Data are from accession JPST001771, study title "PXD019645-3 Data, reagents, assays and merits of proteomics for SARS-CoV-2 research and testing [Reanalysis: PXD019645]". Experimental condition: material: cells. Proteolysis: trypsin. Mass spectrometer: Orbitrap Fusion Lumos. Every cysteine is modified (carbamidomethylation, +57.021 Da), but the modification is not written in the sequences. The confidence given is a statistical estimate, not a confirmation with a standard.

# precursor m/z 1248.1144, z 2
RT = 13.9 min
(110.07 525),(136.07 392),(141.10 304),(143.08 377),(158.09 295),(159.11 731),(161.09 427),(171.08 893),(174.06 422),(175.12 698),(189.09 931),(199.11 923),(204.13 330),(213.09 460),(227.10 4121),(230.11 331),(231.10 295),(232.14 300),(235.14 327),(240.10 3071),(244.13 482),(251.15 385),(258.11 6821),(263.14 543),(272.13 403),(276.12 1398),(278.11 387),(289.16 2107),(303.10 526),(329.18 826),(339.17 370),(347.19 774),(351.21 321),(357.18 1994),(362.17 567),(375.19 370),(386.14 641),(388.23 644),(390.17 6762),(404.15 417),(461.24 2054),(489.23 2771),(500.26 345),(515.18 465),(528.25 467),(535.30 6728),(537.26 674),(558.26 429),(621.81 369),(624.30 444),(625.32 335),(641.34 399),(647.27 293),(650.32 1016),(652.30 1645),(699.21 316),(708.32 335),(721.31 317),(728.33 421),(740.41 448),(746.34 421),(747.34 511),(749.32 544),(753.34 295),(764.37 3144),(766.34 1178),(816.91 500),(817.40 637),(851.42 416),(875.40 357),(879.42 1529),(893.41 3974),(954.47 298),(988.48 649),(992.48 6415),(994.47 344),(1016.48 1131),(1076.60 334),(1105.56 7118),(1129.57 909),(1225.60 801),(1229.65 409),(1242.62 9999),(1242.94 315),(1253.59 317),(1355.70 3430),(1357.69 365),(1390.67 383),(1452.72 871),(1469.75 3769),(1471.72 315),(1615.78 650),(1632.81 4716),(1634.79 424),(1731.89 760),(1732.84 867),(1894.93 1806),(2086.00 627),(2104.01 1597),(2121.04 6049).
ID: TSSVPEYVYNLHLVENDFVGGR
Match probability: 0.99
Lower-ranked matches: -
Modifications: none
Formula: C112H167N29O36
Theoretical neutral mass: 2494.2129 Da
Bond coverage: 18 of 21
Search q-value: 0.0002
Observed mass: 2494.214 Da
Order not fixed by the main ion series: T1-S2, P5-E6, Y7-V8
Ions assigned: immonium H 110.07, immonium Y 136.07, y1-NH3 158.09, a2 161.09, b2-H2O 171.08, y1 175.12, b2 189.09, PE-CO internal 199.11, PE internal 227.10, y2 232.14, YV-CO internal 235.14, LH internal 251.15, b3-H2O 258.11, YV internal 263.14, y3-NH3 272.13, b3 276.12, YN internal 278.11, y3 289.16, a4 347.19, b4-H2O 357.18, DFV internal 362.17, b4 375.19, y4 388.23, PEY internal 390.17, VPEY internal 489.23, YNLH internal 528.25, y5 535.30, y11++ 621.81, y6 650.32, PEYVY internal 652.30, b7-H2O 746.34, y7-NH3 747.34, y7 764.37, PEYVYN internal 766.34, y14++ 816.91, y14++ iso1 817.40, y8-H2O 875.40, y8 893.41, y9 992.48, y10 1105.56, y11-NH3 1225.60, y11 1242.62, y12 1355.70, b12 1390.67, y13-NH3 1452.72, y13 1469.75, y14-NH3 1615.78, y14 1632.81, y16 1894.93, y18-NH3 2104.01, y18 2121.04